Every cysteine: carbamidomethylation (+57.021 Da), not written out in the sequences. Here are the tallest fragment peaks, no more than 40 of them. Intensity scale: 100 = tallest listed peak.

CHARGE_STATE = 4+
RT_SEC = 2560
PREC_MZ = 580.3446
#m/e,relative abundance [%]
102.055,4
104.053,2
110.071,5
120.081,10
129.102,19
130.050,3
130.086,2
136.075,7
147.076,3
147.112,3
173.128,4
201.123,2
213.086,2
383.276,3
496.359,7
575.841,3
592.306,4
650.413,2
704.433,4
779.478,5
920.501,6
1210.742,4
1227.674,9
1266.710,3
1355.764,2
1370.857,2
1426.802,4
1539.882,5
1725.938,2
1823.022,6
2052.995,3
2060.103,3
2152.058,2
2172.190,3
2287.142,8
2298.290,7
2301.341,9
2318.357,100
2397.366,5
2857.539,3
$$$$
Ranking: {"RLLLPGELAKHAVSEGTKAVTK": "90%"}
Modifications: none
Chemical formula: C103H180N30O30
Share of listed intensity explained: 70%
Bonds covered: 10 of 21
Neutral mass: 2317.349 Da
Residues whose order the peaks leave open: R1-L3, G6-E7, H11-V13, S14-E15, G16-T21
Peak annotations:
102.055,immonium E
110.071,immonium H
129.102,y(1)-H2O
130.086,y(1)-NH3
147.112,y(1)
201.123,y(4)-NH3++
383.276,b(3)
496.359,b(4)
575.841,p-H2O++++
704.433,y(7)
779.478,b(7)
920.501,y(9)
1210.742,b(11)-H2O
1227.674,y(12)
1355.764,y(13)
1426.802,y(14)
1539.882,y(15)
1725.938,y(17)
1823.022,y(18)
2318.357,p

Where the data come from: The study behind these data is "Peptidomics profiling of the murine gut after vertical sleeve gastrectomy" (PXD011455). The sample was obtained from Mus musculus. Sample conditions: extract: 80% acetonitrile supernatant, HLB solid phase extraction, reduced and alkylated peptides. The peptides under study were measured in the absence of a protease digestion step. Instrument used: Q Exactive.